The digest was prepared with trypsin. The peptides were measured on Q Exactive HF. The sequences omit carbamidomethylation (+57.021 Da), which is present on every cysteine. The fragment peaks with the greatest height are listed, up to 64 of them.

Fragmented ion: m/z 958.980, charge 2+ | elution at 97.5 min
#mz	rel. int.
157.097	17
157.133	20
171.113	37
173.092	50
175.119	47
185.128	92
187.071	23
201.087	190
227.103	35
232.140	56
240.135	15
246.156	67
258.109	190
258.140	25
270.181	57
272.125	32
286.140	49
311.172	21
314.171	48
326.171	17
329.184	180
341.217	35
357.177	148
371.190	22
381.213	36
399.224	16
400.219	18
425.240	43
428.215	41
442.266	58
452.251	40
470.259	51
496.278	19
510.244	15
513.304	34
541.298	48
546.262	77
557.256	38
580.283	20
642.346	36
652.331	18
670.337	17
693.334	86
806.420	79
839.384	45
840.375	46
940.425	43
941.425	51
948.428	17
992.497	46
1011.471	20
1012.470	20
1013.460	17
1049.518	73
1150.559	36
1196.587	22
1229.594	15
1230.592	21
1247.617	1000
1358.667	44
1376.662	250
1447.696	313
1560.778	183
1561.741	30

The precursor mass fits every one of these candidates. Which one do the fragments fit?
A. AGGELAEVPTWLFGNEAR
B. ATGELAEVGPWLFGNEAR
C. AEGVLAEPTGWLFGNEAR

Option C. Matching b and y ions: 7 for A, 7 for B and 18 for C.

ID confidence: 0.99
Matched peaks: 157.097 int GV | 157.133 int LA-CO | 173.092 a2 | 175.119 y1 | 185.128 int LA | 187.071 int EG | 201.087 b2 | 227.103 int EP | 246.156 y2 | 258.109 b3 | 270.181 int GVL | 286.140 int EGV | 314.171 int LAE | 329.184 a4 | 341.217 int GVLA | 357.177 b4 | 399.224 int EGVL | 442.266 a5 | 452.251 b5-H2O | 470.259 b5 | 513.304 a6 | 541.298 b6 | 546.262 y5 | 642.346 a7 | 652.331 b7-H2O | 670.337 b7 | 693.334 y6 | 806.420 y7 | 992.497 y8 | 1049.518 y9 | 1150.559 y10 | 1230.592 y11-NH3 | 1247.617 y11 | 1376.662 y12 | 1447.696 y13 | 1560.778 y14
Probably mixed in: GGGSLVTSVATHDPEVAVALATGMAAYNGR (3+, m/z 958.15): 232.140 y2 | 580.283 y5 | 839.384 y8 | 940.425 y9 | 1011.471 y10